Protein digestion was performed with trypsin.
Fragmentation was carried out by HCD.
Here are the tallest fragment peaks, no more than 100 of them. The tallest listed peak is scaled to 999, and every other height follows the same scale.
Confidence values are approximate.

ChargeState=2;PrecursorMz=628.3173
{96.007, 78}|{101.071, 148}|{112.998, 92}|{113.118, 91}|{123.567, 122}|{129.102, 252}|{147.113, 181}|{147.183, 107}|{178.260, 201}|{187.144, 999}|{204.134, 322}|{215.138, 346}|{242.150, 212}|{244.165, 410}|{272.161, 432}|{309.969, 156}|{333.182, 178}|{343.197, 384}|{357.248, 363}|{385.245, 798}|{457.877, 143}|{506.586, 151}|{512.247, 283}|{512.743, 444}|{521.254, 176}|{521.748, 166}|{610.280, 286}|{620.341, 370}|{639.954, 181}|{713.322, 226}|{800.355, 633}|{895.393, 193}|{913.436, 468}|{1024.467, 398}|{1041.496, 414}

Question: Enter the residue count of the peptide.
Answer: Residue count: 11.

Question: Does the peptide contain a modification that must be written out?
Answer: No, nothing to report.

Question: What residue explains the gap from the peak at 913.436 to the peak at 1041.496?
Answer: The spacing comes out at 128.060. That corresponds to glutamine (Q), residue mass 128.059.

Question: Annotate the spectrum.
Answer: 147.113 = y1, 204.134 = y2, 333.182 = y3, 713.322 = y6, 800.355 = y7, 913.436 = y8, 1041.496 = y9, 521.254 = y9(2+), 215.138 = b2, 343.197 = b3, 129.102 = y1-H2O, 1024.467 = y9-NH3, 512.247 = y9-H2O(2+), 512.743 = y9-NH3(2+), 187.144 = a2, 242.150 = internal-LQ, 101.071 = imm(Q)

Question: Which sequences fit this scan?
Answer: TLQLSHENEGK [confident]

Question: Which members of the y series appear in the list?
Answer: y1, y2, y3, y6, y7, y8 and y9.